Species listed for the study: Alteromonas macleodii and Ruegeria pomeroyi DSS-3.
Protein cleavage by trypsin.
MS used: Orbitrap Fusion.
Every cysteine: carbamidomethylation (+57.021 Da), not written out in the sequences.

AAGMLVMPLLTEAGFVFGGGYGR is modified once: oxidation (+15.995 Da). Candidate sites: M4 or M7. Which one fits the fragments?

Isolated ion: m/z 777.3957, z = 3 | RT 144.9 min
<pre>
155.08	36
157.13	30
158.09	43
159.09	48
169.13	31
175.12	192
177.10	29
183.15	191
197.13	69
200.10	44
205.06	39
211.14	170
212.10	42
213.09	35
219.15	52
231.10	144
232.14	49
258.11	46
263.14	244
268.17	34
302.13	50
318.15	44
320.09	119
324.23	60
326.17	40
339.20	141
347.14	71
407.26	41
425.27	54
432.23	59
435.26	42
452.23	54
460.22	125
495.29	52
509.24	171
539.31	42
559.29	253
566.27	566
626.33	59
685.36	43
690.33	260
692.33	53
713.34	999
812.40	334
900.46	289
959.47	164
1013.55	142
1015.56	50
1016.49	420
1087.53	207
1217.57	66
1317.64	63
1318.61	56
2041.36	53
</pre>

Site assignment: M4 (AAGM[Oxidation]LVMPLLTEAGFVFGGGYGR). Localization to M4 is in line with b4 at 347.14, b5 at 460.22 and b6 at 559.29; localization to M7 is not.

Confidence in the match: 90%
Other contenders: SAGMLVMPLLTEAGFVFGGGYGR (5%)
Peak identities for the first candidate: 158.09 y1-NH3, 175.12 y1, 183.15 internal PL-CO, 200.10 b3, 205.06 internal GM[Oxidation], 211.14 internal PL, 213.09 internal TE-H2O, 231.10 internal TE, 232.14 y2, 258.11 internal EAG, 318.15 internal GM[Oxidation]L, 324.23 internal PLL, 347.14 b4, 425.27 internal PLLT, 432.23 a5, 452.23 y4, 460.22 b5, 495.29 b6-CH4SO, 509.24 y5, 559.29 b6, 566.27 y6, 626.33 b7-CH4SO, 690.33 b7, 713.34 y7, 812.40 y8, 900.46 b9, 959.47 y9, 1013.55 b10, 1016.49 y10, 1087.53 y11, 1317.64 y13